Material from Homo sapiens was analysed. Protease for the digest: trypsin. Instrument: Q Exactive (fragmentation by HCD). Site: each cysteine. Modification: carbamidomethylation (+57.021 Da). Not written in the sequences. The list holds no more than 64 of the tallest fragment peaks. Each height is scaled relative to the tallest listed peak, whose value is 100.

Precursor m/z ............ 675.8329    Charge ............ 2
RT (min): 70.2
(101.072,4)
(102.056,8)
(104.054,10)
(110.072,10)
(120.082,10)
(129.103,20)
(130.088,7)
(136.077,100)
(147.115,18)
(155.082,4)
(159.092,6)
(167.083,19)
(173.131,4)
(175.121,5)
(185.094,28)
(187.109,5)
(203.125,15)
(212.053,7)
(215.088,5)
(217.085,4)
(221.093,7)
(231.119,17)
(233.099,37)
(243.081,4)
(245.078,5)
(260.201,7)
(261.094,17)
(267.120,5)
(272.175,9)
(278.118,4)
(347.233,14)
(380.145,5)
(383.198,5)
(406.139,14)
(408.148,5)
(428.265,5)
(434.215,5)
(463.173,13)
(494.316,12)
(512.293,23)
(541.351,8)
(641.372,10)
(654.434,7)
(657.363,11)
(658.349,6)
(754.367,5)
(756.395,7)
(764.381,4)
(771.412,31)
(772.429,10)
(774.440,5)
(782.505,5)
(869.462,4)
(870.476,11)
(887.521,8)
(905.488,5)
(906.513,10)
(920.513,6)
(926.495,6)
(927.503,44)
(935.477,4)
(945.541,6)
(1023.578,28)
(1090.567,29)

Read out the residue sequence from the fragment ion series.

Precursor record: m/z 675.8329 | charge 2+ | neutral mass 1349.651 Da.

With water plus a proton (19.018) as the starting point, the y ladder from the C-terminus reads:
y1 147.115: +128.097 = K
y2 260.201: +113.086 = L/I
y3 347.233: +87.032 = S
y5 657.363: +310.130 = tentatively F + Y, order unknown
y6 771.412: +114.049 = N
y7 870.476: +99.064 = V
y8 927.503: +57.027 = G
y9 1090.567: +163.064 = Y
Taking the last y ion from MH+ leaves 260.09 = tentatively E + M, order unknown

So far the sequence reads [260.09 Da]YGVN[310.130 Da]SLK, with masses in place of the unread parts. Any L could be I.

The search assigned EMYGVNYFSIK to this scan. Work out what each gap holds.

- EM: calculated 260.083, observed 260.09
- YF: calculated 310.132, observed 310.130
Whole peptide: calculated 1349.633 Da, measured 1349.651.

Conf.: 99%
Interpreted peaks: a1 102.056, imm M 104.054, imm F 120.082, y1-H2O 129.103, y1-NH3 130.088, imm Y 136.077, y1 147.115, internal YG 221.093, a2 233.099, b2-H2O 243.081, y2 260.201, b2 261.094, internal NY 278.118, y3 347.233, b4-H2O 463.173, y5 657.363, y6 771.412, y7 870.476, y8 927.503, y9 1090.567